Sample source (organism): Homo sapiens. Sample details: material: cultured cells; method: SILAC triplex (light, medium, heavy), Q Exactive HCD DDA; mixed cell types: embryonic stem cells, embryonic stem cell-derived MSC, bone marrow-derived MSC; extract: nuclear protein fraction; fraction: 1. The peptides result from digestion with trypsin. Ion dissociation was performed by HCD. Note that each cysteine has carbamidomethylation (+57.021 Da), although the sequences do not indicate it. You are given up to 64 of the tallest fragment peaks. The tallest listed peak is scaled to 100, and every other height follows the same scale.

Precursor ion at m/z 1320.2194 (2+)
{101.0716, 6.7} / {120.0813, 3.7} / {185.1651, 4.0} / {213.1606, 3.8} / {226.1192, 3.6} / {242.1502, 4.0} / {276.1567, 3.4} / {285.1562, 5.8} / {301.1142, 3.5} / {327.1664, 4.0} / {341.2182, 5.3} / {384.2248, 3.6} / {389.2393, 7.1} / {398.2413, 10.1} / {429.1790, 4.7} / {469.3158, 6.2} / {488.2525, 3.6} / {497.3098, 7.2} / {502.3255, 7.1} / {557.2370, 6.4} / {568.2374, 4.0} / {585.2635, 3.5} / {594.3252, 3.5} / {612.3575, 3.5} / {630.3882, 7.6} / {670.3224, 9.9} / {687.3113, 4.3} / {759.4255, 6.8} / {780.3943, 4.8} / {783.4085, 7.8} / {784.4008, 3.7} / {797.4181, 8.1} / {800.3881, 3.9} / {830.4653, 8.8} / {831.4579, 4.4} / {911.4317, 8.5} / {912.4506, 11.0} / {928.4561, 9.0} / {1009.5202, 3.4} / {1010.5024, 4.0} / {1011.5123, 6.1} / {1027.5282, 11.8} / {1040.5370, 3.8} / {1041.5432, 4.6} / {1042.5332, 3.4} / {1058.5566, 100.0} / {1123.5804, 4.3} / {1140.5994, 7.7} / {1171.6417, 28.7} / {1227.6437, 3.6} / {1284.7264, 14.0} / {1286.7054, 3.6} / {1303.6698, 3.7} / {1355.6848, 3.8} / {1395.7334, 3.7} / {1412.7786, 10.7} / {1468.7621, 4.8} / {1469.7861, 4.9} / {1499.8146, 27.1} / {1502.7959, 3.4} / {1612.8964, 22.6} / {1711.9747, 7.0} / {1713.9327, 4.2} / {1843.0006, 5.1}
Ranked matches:
  VLQGVNGEMVLSQLLPMAEQLLEK - 0.90
Modifications: none
Theoretical neutral mass: 2638.4074 Da
Precursor mass error: +6.4 ppm
Explained intensity: 80%
Bond coverage: 18 of 23
Species: Homo sapiens
Observed mass: 2638.424 Da
Order not shown by the fragments: V1-L2, N6-E8, P16-M17, E23-K24
Assigned peaks:
276.1567 → y2
389.2393 → y3
502.3255 → y4
630.3882 → y5
759.4255 → y6
830.4653 → y7
1058.5566 → y9
1171.6417 → y10
1284.7264 → y11
1412.7786 → y12
1499.8146 → y13
1612.8964 → y14
1711.9747 → y15
1843.0006 → y16
213.1606 → b2
341.2182 → b3
398.2413 → b4
497.3098 → b5
797.4181 → b8
928.4561 → b9
1027.5282 → b10
1140.5994 → b11
1227.6437 → b12
1040.5370 → y9-H2O
1041.5432 → y9-NH3
594.3252 → b6-NH3
780.3943 → b8-NH3
911.4317 → b9-NH3
1009.5202 → b10-H2O
1010.5024 → b10-NH3
1123.5804 → b11-NH3
185.1651 → a2
469.3158 → a5
242.1502 → int LQ
285.1562 → int QGV
301.1142 → int NGE
429.1790 → int PMAE
557.2370 → int PMAEQ
670.3224 → int PMAEQL
101.0716 → Q immonium